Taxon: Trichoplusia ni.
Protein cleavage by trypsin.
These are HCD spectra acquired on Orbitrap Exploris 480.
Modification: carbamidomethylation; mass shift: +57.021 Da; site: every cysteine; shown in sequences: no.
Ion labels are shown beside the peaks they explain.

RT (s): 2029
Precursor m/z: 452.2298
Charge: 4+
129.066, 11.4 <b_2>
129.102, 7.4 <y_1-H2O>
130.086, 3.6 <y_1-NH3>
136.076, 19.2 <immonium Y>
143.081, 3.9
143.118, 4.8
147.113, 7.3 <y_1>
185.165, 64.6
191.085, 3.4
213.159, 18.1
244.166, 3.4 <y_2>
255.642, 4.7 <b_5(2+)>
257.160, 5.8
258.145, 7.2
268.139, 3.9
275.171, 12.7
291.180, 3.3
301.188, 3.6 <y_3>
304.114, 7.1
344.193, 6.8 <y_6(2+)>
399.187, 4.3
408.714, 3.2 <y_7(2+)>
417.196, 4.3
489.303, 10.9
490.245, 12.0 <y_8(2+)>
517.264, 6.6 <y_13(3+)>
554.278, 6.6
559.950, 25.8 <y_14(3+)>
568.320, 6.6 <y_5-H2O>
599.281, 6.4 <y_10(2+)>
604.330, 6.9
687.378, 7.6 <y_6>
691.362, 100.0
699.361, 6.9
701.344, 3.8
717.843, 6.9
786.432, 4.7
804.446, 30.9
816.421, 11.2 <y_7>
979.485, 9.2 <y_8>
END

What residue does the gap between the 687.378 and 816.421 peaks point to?
Peak-to-peak difference 129.043; matches glutamate (E), residue mass 129.043.

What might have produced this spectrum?
GAQRPVSMYETREGPK
Posterior probability: 99%
Also possible: n/a

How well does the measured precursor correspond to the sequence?
Theory gives m/z 452.2295; the error is then +0.6 ppm.

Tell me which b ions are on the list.
b2 and b5.